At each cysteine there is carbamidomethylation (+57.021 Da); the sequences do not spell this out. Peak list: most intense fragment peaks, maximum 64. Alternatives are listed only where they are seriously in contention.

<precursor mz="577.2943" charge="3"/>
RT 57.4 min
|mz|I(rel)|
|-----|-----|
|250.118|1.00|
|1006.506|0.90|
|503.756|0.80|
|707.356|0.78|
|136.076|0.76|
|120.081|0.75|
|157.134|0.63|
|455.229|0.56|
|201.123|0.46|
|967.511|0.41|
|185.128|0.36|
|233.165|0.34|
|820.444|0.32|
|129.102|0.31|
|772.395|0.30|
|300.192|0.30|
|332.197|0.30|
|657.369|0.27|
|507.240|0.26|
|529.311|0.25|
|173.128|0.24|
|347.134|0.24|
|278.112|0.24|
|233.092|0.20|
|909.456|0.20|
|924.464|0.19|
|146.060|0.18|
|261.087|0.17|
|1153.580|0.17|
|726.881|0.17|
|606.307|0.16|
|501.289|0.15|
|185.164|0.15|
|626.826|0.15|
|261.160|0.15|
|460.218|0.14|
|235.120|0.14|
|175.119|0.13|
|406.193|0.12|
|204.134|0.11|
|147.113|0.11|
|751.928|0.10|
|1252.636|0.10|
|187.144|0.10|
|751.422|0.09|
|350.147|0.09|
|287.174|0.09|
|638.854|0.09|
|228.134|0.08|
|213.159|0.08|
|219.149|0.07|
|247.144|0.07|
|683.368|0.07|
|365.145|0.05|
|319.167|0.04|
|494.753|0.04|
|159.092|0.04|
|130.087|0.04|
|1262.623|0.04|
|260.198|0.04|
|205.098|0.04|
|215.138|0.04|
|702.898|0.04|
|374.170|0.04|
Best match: NYSIVFPHDQPLSGR - near certain
Elemental formula: C78H116N22O23
Mass error: +1.6 ppm
Intensity explained: 61%
Bond coverage: 11 of 14
Protein match: Sarcosine dehydrogenase (A0A7M7H5V6)
Location: 488-502
Protein's organism: Nasonia vitripennis
Neutral mass: 1728.861 Da
Stretches of unproven order: N1-Y2, P11-L12, S13-G14
Labelled peaks: 175.119 [y1]; 319.167 [y3]; 529.311 [y5]; 657.369 [y6]; 772.395 [y7]; 909.456 [y8]; 455.229 [y8++]; 1006.506 [y9]; 503.756 [y9++]; 1153.580 [y10]; 1252.636 [y11]; 626.826 [y11++]; 683.368 [y12++]; 726.881 [y13++]; 278.112 [b2]; 365.145 [b3]; 494.753 [y9-H2O++]; 261.087 [b2-NH3]; 347.134 [b3-H2O]; 460.218 [b4-H2O]; 250.118 [a2]; 173.128 [int SI-CO]; 185.164 [int IV-CO]; 201.123 [int SI]; 213.159 [int IV]; 219.149 [int VF-CO]; 235.120 [int PH]; 247.144 [int VF]; 300.192 [int SIV]; 350.147 [int PHD]; 120.081 [imm F]; 136.076 [imm Y]
Probable second peptide in the scan: AIFITVTSDGK, 2+, precursor 576.32. Ions: 147.113 [y1]; 185.128 [b2]; 204.134 [y2]; 332.197 [b3]; 406.193 [y4]; 507.240 [y5]; 606.307 [y6]; 707.356 [y7]; 820.444 [y8]; 967.511 [y9]

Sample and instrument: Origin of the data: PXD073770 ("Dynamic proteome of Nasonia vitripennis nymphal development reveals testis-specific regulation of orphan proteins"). This one is from Nasonia vitripennis. Proteins were cut into peptides with trypsin. What were the spectra measured on? Q Exactive HF.